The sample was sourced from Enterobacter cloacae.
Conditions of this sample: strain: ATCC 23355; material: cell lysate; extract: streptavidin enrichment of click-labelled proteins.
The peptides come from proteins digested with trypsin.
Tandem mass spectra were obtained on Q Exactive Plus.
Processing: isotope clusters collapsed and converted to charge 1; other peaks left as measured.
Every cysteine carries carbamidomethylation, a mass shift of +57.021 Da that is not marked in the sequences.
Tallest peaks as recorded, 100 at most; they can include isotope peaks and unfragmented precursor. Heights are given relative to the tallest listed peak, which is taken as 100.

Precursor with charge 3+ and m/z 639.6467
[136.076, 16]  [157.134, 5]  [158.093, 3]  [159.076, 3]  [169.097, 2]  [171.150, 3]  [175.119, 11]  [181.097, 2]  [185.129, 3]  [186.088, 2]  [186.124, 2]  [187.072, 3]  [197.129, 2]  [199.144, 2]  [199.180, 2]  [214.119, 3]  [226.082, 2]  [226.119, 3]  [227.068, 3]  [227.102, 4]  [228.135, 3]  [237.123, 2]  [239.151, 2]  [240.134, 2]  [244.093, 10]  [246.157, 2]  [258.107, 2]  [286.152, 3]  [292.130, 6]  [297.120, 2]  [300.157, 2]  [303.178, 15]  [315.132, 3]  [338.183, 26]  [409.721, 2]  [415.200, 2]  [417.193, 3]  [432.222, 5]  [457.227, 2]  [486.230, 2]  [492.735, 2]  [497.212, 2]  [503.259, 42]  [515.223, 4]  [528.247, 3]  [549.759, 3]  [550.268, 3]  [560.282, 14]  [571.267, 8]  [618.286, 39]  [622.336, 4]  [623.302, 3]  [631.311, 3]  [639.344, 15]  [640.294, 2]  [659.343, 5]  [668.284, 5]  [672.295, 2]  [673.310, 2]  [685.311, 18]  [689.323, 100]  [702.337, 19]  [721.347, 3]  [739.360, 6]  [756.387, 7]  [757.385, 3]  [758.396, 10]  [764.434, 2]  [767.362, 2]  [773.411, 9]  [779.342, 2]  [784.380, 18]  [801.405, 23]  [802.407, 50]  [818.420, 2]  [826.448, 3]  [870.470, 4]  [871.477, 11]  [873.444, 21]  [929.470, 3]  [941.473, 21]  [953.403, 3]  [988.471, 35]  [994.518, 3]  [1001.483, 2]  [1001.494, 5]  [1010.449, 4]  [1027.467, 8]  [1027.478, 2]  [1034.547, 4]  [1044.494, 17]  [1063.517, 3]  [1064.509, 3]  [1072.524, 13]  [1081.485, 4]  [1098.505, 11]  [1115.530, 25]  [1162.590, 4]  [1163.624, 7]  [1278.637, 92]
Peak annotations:
157.134 int. AI-CO
158.093 y1-NH3
159.076 int. DA-CO
175.119 y1
185.129 int. AI
186.124 int. NV-CO
187.072 int. DA
214.119 int. NV
228.135 int. VQ
239.151 b2-H2O
240.134 b2-NH3
244.093 int. QD
258.107 int. EQ
286.152 y2-NH3
300.157 int. DAI
303.178 y2
315.132 int. QDA
417.193 b3
432.222 y3
486.230 y4-NH3
503.259 y4
549.759 b9-NH3++
550.268 b9-NH3++ isotope
571.267 b4-NH3
618.286 y5
672.295 y6-NH3
685.311 b5-NH3
689.323 y6
702.337 b5
773.411 a6
784.380 b6-NH3
801.405 b6
802.407 y7
873.444 y8
929.470 b7
988.471 y9
1027.467 b8-NH3
1044.494 b8
1098.505 b9-NH3
1115.530 b9
Likeliest peptide: KQCK[Carbamyl]NVQDAIADAEQR (0.90)
PTMs: carbamylation on K4
Molecular formula: C76H129N27O29S
Precursor error: +0.7 ppm
Share of listed intensity explained: 59%
Backbone bonds with an ion: 12 of 15
Organism: Homo sapiens
Precursor neutral mass: 1915.918 Da
Stretches of unproven order: K1-C3, K4-N5